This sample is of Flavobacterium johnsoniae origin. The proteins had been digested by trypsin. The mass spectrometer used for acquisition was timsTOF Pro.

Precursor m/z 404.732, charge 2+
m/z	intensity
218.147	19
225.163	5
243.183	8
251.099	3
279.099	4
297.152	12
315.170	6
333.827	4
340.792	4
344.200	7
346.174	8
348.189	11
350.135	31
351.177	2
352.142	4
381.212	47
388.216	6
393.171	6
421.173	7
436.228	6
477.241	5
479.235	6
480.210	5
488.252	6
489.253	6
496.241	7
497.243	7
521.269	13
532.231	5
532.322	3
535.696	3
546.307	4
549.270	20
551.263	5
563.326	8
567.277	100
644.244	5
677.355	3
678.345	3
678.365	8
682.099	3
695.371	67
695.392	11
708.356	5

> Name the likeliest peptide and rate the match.
  LKADYAK (95%)

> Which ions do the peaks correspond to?
218.147 [y2+]; 225.163 [b2-NH3+]; 279.099 [DY internal]; 348.189 [y6++]; 350.135 [ADY internal]; 381.212 [y3+]; 421.173 [ADYA internal]; 496.241 [y4+]; 549.270 [y5-H2O+]; 567.277 [y5+]; 677.355 [y6-H2O+]; 678.345 [y6-NH3+]; 695.371 [y6+]

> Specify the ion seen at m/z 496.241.
m/z 496.241, ion y4+, the last 4 residues (DYAK), charge 1+.

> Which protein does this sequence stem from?
Cobalt-zinc-cadmium resistance protein CzcA (SAMN05444388_1253, A0A1M6Y2J2), residues 1091 to 1097.

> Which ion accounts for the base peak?
Ion: y5+. m/z: 567.277. Corresponds to the last 5 residues (ADYAK), charge 1+.